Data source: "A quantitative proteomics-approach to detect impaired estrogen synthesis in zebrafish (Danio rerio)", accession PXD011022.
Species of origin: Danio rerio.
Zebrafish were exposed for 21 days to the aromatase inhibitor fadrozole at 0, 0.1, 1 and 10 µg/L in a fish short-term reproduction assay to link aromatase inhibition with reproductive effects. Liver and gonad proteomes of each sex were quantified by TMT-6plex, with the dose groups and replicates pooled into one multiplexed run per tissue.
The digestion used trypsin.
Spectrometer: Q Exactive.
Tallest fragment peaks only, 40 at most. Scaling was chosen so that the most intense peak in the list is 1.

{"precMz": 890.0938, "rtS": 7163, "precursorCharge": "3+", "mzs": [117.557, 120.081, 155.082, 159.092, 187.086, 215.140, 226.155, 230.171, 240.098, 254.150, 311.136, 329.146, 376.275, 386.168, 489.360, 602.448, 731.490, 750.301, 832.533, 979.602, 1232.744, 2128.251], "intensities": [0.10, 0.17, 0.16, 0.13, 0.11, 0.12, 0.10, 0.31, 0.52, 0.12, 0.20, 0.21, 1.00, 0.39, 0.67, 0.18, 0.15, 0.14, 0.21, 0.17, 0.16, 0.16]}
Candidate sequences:
- [Acetyl]-AGSAGEWC[Carbamidomethyl]LMESDPGVFTELIK[TMT6plex]	90%
Chemical formula: C115[13C]4H183N26[15N]O38S2; Monoisotopic mass: 2667.2763 Da; Precursor error: -6.3 ppm; Matched intensity: 87%; Backbone bonds with an ion: 9 of 21; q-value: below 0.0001; Precursor neutral mass: 2667.260 Da; Residues whose order the peaks leave open: A1-A4, E6-D13, P14-V16
Peak identities:
376.275 y1+ +K[TMT6plex]
489.360 y2+ +I
602.448 y3+ +L
731.490 y4+ +E
832.533 y5+ +T
979.602 y6+ +F
1232.744 y9+ +PGV
329.146 b4+
386.168 b5+ +G
240.098 b3-H2O+
311.136 b4-H2O+
155.082 int(PG)
254.150 int(PGV)
120.081 Imm-F
159.092 Imm-W
230.171 whole tag